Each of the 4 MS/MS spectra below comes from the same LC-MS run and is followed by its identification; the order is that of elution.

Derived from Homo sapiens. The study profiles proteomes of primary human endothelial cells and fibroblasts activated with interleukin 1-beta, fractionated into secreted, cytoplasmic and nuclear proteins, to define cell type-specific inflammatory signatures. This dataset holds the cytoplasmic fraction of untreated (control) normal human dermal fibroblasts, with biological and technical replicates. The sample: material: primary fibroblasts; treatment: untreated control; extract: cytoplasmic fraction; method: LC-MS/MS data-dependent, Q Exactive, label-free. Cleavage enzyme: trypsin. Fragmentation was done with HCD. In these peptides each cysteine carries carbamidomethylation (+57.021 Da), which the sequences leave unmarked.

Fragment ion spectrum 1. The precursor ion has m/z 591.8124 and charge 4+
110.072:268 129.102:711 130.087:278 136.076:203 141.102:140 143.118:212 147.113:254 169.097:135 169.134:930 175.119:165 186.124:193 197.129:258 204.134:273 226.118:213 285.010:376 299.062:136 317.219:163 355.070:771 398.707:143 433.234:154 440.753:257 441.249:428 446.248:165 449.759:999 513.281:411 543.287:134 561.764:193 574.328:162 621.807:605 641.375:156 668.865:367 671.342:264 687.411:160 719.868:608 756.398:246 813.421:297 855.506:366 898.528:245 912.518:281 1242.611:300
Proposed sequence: QRLDKDGIPVSSEAERHELGK (firm)
Calculated mass: 2363.2193 Da
Mass error: +0.5 ppm
Organism: Homo sapiens
Labelled peaks:
110.07	immonium H
129.10	y1-H2O
130.09	y1-NH3
147.11	y1
186.12	y2-H2O
204.13	y2
317.22	y3
398.71	b7-NH3²⁺
513.28	b4
621.81	y11²⁺
641.38	b5
671.34	y12²⁺
719.87	y13²⁺
756.40	b6
813.42	b7
1242.61	y11

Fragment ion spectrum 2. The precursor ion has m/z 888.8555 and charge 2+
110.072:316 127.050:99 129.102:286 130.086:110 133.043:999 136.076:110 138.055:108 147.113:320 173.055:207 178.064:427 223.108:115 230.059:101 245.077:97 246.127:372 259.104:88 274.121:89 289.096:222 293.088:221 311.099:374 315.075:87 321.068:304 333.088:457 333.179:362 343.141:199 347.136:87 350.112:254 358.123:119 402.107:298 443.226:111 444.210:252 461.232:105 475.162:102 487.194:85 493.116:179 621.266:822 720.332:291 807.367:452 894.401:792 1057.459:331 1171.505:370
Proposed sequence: GDCCINYSSVCQGEK (firm)
Calculated mass: 1775.6913 Da
Mass error: +2.9 ppm
Organism: Homo sapiens
Labelled peaks:
129.10	y1-H2O
130.09	y1-NH3
133.04	immonium C(cam)
136.08	immonium Y
147.11	y1
173.06	b2
246.13	int(CI-CO)
274.12	int(CI)
289.10	int(CQ)
315.08	b3-H2O
321.07	int(CC)
333.09	b3
333.18	y3
347.14	int(SVC)
443.23	y4-H2O
444.21	y4-NH3
461.23	y4
475.16	int(CQGE)
493.12	b4
621.27	y5
720.33	y6
807.37	y7
894.40	y8
1057.46	y9
1171.51	y10

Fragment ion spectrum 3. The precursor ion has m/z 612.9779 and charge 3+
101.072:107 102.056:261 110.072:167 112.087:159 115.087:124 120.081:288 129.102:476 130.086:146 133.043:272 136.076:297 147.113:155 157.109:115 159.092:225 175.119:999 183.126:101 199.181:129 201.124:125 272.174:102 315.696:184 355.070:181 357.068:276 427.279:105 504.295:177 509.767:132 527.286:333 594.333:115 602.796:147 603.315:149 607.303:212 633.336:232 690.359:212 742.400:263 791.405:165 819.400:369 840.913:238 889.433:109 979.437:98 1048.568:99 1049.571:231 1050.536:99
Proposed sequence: RAYLEGECVEWLRR (firm)
Calculated mass: 1835.9101 Da
Mass error: +1.0 ppm
Organism: Homo sapiens
Labelled peaks:
102.06	immonium E
112.09	immonium R-NH3
133.04	immonium C(cam)
136.08	immonium Y
157.11	y1-H2O
159.09	immonium W
175.12	y1
315.70	y4²⁺
427.28	y3-NH3
504.30	b4
509.77	y7²⁺
602.80	y9²⁺
607.30	prec-NH3³⁺
633.34	b5
690.36	b6
742.40	y5-NH3
791.41	a7
819.40	b7
840.91	y13²⁺
979.44	b8

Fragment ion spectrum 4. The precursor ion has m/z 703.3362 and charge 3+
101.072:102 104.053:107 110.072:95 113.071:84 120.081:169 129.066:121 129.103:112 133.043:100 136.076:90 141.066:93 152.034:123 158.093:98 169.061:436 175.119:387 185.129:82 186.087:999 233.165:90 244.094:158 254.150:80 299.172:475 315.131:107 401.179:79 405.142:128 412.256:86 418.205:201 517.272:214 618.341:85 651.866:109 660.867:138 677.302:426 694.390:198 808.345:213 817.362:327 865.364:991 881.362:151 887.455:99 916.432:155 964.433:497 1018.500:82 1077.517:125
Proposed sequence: GQLITGM[+15.9949]DQALVGMCVNER (firm)
Calculated mass: 2106.9860 Da
Mass error: +0.4 ppm
Organism: Homo sapiens
Labelled peaks:
101.07	immonium Q
104.05	immonium M
133.04	immonium C(cam)
158.09	a2
169.06	b2-NH3
175.12	y1
185.13	int(AL)
186.09	b2
244.09	int(DQ)
299.17	b3
315.13	int(DQA)
401.18	y3-NH3
412.26	b4
418.21	y3
517.27	y4
677.30	y5
808.35	y6
865.36	y7
964.43	y8
1077.52	y9